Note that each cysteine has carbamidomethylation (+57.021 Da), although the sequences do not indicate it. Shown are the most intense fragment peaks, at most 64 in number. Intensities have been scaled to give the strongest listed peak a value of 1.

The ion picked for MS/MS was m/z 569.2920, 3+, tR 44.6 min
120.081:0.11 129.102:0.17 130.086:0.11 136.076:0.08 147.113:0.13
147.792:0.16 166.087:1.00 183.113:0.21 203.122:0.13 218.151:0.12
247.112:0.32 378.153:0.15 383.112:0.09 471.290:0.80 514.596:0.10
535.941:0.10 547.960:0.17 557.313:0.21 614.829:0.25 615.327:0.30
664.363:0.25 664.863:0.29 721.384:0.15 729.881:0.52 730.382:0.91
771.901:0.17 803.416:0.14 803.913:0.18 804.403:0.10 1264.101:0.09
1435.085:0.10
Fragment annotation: {"y1": 147.113, "y2": 218.151, "y3^2": 183.113, "y8^2": 471.290, "y10^2": 557.313, "y11^2": 614.829, "y12^2": 664.363, "y13^2": 729.881, "b2": 247.112, "b3": 378.153, "y1-H2O": 129.102, "y1-NH3": 130.086, "imm. F": 120.081, "y11^2 isotope": 615.327, "y12^2 isotope": 664.863, "y13^2 isotope": 730.382}
Proposed peptide: VM(ox)MVN(deam)GDHRIGIFAK with an M+1 precursor, 0.90
Modified residues: oxidation on M2 and deamidation on N5
Calculated mass: 1703.8487 Da
Explained intensity: 64%
Bonds covered: 8 of 14
Precursor neutral mass: 1704.854 Da (M+1 peak)
Order taken from the database: V1-M2, G6-D7, H8-I12

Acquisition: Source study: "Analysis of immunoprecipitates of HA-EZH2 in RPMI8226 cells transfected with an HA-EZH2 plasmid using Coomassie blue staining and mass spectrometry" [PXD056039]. The biological material was derived from Homo sapiens. Sample conditions: strain: RPMI8226; material: myeloma cell line immunoprecipitate; genotype: transfected with HA-EZH2 plasmid; treatment: anti-HA immunoprecipitation (bait HA-EZH2); extract: anti-HA immunoprecipitate, SDS-PAGE gel band, trypsin digest. Proteolysis was carried out with trypsin. Fragment spectra were generated by HCD and measured on LTQ Orbitrap.